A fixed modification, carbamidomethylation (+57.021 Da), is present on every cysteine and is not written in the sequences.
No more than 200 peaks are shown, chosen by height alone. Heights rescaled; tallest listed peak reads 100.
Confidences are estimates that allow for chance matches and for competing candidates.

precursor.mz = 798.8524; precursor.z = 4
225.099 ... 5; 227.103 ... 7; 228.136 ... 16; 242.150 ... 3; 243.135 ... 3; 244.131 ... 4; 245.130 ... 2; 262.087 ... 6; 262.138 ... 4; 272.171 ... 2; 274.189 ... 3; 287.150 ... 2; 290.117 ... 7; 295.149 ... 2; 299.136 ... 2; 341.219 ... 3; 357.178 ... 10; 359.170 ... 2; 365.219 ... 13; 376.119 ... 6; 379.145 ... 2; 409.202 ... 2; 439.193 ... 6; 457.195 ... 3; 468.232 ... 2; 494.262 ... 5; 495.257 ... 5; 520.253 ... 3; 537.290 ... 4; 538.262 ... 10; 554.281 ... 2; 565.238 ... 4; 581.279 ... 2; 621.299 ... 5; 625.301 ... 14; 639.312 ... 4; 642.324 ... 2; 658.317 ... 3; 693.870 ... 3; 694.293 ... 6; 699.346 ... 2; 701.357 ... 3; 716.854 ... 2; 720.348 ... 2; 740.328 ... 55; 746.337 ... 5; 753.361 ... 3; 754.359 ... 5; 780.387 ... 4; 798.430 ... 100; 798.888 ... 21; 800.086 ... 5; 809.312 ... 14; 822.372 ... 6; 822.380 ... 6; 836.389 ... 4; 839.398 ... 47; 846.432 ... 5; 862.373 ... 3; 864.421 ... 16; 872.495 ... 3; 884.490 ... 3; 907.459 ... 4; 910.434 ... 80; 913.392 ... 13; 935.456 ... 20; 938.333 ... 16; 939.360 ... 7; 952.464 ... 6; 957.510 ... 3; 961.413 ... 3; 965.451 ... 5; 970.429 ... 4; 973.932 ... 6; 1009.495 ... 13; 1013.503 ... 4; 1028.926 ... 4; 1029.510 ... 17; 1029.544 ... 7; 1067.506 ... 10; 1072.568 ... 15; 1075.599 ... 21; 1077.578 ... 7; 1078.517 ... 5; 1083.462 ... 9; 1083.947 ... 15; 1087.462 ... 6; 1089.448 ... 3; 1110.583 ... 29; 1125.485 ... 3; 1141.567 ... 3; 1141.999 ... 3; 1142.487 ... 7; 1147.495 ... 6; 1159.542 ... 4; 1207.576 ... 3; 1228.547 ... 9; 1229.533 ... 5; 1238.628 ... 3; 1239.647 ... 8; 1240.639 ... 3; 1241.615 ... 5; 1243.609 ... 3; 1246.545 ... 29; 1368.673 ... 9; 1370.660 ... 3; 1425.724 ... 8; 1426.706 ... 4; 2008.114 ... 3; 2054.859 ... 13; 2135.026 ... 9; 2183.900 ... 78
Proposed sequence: HSVDVTNCFSVPHNESEDEVAVDMEFAK (0.99)
Theoretical neutral mass: 3191.3812 Da
Precursor error: -0.2 ppm
Matched intensity: 45%
Bonds covered: 18 of 27
From protein: Eukaryotic translation initiation factor 3 subunit F (eif3f, A0A8M1NXK7)
Residues: 43-70
Species: Danio rerio
Residues whose order the peaks leave open: H1-S2, V3-D4, F9-S10, P12-E15, S16-E17, F26-K28
Fragment annotation:
- 365.219: y3
- 494.262: y4
- 625.301: y5
- 740.328: y6
- 839.398: y7
- 910.434: y8
- 1009.495: y9
- 973.932: y17²⁺
- 225.099: b2
- 439.193: b4
- 538.262: b5
- 639.312: b6
- 753.361: b7
- 913.392: b8
- 457.195: b8²⁺
- 1147.495: b10
- 1246.545: b11
- 862.373: b15²⁺
- 970.429: b17²⁺
- 2054.859: b18
- 2183.900: b19
- 1141.999: b20²⁺
- 822.372: y7-NH3
- 520.253: b5-H2O
- 621.299: b6-H2O
- 565.238: b10-H2O²⁺
- 1228.547: b11-H2O
- 1229.533: b11-NH3
- 961.413: b17-H2O²⁺
- 1083.462: b19-H2O²⁺
- 1083.947: b19-NH3²⁺
- 376.119: int. DME

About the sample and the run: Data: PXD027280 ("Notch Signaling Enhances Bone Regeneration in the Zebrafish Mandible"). The analysed material came from Danio rerio. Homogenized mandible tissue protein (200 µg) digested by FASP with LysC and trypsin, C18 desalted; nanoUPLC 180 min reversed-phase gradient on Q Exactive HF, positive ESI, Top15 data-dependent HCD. Conditions of this sample: material: regenerating mandible tissue. The peptides result from digestion with trypsin. Instrument for these spectra: Q Exactive HF. Multiply charged fragments may be listed at their singly charged m/z, since the data were charge-deconvoluted.